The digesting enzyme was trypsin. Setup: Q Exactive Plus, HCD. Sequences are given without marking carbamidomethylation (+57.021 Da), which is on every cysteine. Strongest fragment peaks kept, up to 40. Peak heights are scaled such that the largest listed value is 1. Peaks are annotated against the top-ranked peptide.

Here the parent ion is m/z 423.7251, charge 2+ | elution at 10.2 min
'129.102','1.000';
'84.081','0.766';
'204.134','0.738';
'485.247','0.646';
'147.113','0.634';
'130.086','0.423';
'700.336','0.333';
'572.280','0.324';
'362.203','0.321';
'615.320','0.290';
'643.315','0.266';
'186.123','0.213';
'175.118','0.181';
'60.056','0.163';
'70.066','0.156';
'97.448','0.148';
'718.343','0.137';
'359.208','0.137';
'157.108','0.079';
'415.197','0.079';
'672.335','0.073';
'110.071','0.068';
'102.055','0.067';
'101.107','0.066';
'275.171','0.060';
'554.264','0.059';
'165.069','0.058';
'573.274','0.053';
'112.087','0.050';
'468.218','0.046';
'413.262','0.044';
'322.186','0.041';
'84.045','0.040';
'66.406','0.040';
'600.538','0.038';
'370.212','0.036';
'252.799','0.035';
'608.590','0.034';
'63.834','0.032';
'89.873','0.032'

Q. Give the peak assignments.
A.
84.081: immonium K-NH3
101.107: immonium K
112.087: immonium R-NH3
129.102: y1-H2O
130.086: y1-NH3
147.113: y1
186.123: y2-H2O
204.134: y2
275.171: y3
362.203: y4
468.218: b5-NH3
485.247: b5
554.264: b6-H2O
572.280: b6
615.320: a7
643.315: b7
672.335: y8-H2O
700.336: b8

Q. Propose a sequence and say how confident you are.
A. RAAADSAGK - 99%

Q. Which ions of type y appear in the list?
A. y1, y2, y3 and y4.

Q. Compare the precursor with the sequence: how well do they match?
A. Calculated m/z 423.7250 implies an error of +0.1 ppm.

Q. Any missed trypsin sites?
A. The missed-cleavage count is 1, with no cut after R1.